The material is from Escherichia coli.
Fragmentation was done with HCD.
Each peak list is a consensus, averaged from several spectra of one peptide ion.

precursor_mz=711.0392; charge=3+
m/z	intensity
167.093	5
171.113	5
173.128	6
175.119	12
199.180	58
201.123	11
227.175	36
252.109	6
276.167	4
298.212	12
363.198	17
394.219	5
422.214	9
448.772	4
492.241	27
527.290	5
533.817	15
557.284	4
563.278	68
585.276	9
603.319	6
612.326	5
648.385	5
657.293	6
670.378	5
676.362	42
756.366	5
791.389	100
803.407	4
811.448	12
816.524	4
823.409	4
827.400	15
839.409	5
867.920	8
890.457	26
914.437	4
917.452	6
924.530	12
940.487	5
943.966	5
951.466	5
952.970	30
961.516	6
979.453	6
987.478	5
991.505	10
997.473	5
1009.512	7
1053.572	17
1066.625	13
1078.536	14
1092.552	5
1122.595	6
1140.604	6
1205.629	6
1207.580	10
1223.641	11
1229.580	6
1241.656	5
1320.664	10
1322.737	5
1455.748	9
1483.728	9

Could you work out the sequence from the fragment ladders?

Precursor neutral mass is 2130.096 Da (m/z 711.0392, charge state 3+).

The y series goes from the C-terminus, and its starting value is water plus a proton (19.018):
y1 175.119: +156.101 = R
y2 276.167: +101.048 = T
y3 363.198: +87.031 = S
y4 492.241: +129.043 = E
y5 563.278: +71.037 = A
y6 676.362: +113.084 = L/I
y7 791.389: +115.027 = D
y8 890.457: +99.068 = V
y9 991.505: +101.048 = T
y10 1078.536: +87.031 = S
y11 1207.580: +129.044 = E
y12 1320.664: +113.084 = L/I
y13 1483.728: +163.064 = Y
Between the last y ion and the whole peptide (MH+): 647.38 = unidentified residues

The b series is read from the N-terminus and starts from a proton (1.007):
b2 227.175: +226.168 = possibly L/I + L/I
b3 298.212: +71.037 = A
b 648.385: +350.173 = unidentified residues
b 811.448: +163.063 = Y
b 924.530: +113.082 = L/I
b 1053.572: +129.042 = E
b 1140.604: +87.032 = S
b 1241.656: +101.052 = T
b 1455.748: +214.092 = possibly D + V

Putting the steps together: (226.168 Da)A(350.173 Da)YLESTVDLAESTR. This is not a full sequence. Leu and Ile weigh the same, so both are written L.

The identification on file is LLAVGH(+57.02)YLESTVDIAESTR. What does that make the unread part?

Gap 226.168 -> LL (226.168)
Gap 350.173 -> VGH(+57.02) (350.170)
Its calculated mass is 2130.096 Da, and the precursor gives 2130.096.

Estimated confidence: high
Peak labels: 791.389 (y7+), 563.278 (y5+), 199.180 (a2+), 676.362 (y6+), 227.175 (b2+), 952.970 (y17++), 492.241 (y4+), 890.457 (y8+), 363.198 (y3+), 1053.572 (b9+), 1078.536 (y10+), 811.448 (b7+), 924.530 (b8+), 175.119 (y1+), 298.212 (b3+), 1223.641 (b11-H2O+), 201.123 (TV internal), 1320.664 (y12+), 1207.580 (y11+), 991.505 (y9+), 1483.728 (y13+), 1455.748 (b13+), 422.214 (AVGH(+57.02) internal), 867.920 (y15++), 1009.512 (y18++), 173.128 (TV-CO internal), 252.109 (GH(+57.02) internal), 917.452 (y16++), 1122.595 (b10-H2O+), 1140.604 (b10+), 648.385 (b6+), 839.409 (y14++), 943.966 (y17-H2O++), 612.326 (b11-H2O++), 1241.656 (b11+), 171.113 (AV internal), 527.290 (b9++), 276.167 (y2+)